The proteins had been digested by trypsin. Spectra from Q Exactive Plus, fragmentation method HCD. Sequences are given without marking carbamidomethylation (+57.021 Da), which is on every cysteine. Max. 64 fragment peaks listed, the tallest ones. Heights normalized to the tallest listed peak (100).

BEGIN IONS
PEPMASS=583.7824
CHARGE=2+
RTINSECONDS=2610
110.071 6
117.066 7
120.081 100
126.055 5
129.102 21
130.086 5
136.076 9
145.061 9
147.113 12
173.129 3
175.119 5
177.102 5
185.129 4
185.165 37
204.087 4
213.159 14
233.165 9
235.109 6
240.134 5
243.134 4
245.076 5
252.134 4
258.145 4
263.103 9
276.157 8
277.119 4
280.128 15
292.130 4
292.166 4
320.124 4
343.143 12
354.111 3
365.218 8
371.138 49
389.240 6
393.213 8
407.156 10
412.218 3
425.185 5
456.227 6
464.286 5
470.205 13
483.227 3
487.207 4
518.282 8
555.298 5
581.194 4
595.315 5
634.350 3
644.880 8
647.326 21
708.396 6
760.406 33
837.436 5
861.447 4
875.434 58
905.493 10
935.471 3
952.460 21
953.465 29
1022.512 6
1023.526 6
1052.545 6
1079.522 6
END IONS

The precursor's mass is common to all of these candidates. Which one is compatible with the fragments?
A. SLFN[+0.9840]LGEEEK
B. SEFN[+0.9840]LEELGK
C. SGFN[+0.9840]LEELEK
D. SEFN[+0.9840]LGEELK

Answer: C
The number of matched b and y ions is 3 for A, 2 for B, 12 for C and 4 for D.

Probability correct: 99%
Explained peaks:
a2: 117.066
imm F: 120.081
y1-H2O: 129.102
y1-NH3: 130.086
b2: 145.061
y1: 147.113
internal-FN[+0.9840]-CO: 235.109
internal-LE: 243.134
y2-H2O: 258.145
internal-FN[+0.9840]: 263.103
y2: 276.157
b3: 292.130
internal-GFN[+0.9840]: 320.124
y3: 389.240
b4: 407.156
internal-N[+0.9840]LEE: 487.207
y4: 518.282
y5: 647.326
y6: 760.406
y7: 875.434
y8: 1022.512
y9: 1079.522